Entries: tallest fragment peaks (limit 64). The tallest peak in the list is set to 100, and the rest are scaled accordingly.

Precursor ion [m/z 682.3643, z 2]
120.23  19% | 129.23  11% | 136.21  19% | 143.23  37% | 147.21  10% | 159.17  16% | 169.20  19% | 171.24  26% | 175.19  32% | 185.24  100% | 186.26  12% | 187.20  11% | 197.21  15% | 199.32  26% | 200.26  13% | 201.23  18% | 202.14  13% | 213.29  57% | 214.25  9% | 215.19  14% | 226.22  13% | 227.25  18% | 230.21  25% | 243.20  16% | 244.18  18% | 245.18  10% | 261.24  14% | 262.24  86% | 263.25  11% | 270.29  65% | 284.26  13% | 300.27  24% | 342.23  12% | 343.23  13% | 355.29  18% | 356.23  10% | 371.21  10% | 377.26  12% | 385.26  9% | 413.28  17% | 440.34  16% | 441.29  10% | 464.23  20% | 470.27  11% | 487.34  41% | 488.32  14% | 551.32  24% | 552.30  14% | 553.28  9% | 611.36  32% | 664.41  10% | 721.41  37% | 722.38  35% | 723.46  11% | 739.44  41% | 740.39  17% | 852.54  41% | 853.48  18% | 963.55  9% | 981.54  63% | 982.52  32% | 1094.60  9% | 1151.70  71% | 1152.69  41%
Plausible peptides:
1. VLGIEIQFSDSR | 99%
Modifications: none
Molecular formula: C60H98N16O20
Bonds covered: 10 of 11
Protein match: Plasminogen activator inhibitor 1 RNA-binding protein isoform X1 (409410, A0A7M7R632)
Protein positions: 341-352
Organism: Apis mellifera
Measured neutral mass: 1362.714 Da
Assignments: a2 185.24; y2 262.24; y10 1151.70; b3 270.29; y8 981.54; b2 213.29; y10 isotope 1152.69; y7 852.54; y6 739.44; y5 611.36; y1 175.19; y8 isotope 982.52; y4 464.23; F immonium 120.23; a4 355.29; y7 isotope 853.48; y6 isotope 740.39; y3 377.26; y9 1094.60; y8-H2O 963.55

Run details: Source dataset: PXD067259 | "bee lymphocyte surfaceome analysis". Biological source: Apis mellifera. Experimental condition: material: hemocytes; extract: cell-surface tryptic shaving peptides. The proteins were cleaved with trypsin. The fragmentation method was HCD, and the measurements were made on Orbitrap Exploris 240. Fragment masses are of low resolution, good to about 0.5 m/z.